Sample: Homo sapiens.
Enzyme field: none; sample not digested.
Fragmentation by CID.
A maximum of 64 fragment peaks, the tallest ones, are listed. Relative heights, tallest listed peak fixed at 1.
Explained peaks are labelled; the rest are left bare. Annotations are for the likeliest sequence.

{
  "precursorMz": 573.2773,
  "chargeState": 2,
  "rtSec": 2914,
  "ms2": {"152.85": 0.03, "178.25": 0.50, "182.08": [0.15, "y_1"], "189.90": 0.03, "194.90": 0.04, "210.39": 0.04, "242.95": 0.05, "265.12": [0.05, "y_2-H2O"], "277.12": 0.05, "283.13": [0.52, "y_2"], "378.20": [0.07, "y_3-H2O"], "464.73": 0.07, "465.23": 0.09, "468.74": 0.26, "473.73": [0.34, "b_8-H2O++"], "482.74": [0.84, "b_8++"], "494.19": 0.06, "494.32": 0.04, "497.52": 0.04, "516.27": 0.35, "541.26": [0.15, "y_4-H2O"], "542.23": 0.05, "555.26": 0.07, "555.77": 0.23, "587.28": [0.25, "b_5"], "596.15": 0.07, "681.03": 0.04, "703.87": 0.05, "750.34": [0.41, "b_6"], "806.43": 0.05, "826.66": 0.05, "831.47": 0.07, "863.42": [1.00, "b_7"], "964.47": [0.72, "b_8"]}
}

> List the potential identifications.
SERDVYLTY
Confidence: 0.99
Competing matches: nothing close

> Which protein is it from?
TraB domain-containing protein (TRABD, Q9H4I3), residues 257 to 265.

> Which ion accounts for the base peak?
It is b_7 at m/z 863.42: the first 7 residues (SERDVYL), charge 1+.

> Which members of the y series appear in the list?
y1 and y2.

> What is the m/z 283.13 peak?
It is y_2 at m/z 283.13: the last 2 residues (TY), charge 1+.